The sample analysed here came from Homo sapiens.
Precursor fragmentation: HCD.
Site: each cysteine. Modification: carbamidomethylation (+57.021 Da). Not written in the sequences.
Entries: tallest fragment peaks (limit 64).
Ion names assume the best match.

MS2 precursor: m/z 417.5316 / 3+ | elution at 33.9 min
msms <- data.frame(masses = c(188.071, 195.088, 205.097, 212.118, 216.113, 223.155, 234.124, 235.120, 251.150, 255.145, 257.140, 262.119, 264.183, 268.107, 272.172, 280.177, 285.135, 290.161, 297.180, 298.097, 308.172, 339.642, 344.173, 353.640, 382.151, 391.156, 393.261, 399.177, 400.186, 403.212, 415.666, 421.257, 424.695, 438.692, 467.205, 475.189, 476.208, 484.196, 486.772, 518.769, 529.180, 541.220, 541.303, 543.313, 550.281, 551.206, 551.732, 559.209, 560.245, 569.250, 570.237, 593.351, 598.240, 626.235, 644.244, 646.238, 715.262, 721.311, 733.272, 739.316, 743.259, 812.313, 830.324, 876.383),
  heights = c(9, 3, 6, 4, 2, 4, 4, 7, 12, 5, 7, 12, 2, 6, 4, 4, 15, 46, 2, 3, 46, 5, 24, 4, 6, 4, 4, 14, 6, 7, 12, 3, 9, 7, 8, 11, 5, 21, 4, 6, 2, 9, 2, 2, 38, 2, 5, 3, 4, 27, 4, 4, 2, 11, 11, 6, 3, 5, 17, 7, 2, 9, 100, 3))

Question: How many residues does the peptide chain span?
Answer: Residues: 11.

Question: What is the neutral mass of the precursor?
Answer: Applying (m/z − 1.00728) × 3 yields 1249.573 Da.

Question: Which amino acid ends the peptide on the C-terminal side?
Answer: Residue: tryptophan (W).

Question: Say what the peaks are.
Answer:
y1 +W 205.097
y2 +G 262.119
y3 +H 399.177
y4 +C 559.209
y5 +S 646.238
y6 +S 733.272
y7 +P 830.324
y7++ 415.666
y8++ +H 484.196
y10++ +GI 569.250
b4 421.257
y6-H2O 715.262
y7-H2O 812.313
y8-H2O++ 475.189
y10-H2O++ 560.245
a4 393.261
internal-GIH 308.172
internal-PSSCHG 626.235

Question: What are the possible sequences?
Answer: LGIHPSSCHGW
How sure: near certain, 99%

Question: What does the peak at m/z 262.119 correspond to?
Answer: Identity of m/z 262.119: y2 - the last 2 residues (GW), charge 1+.

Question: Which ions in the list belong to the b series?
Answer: b4.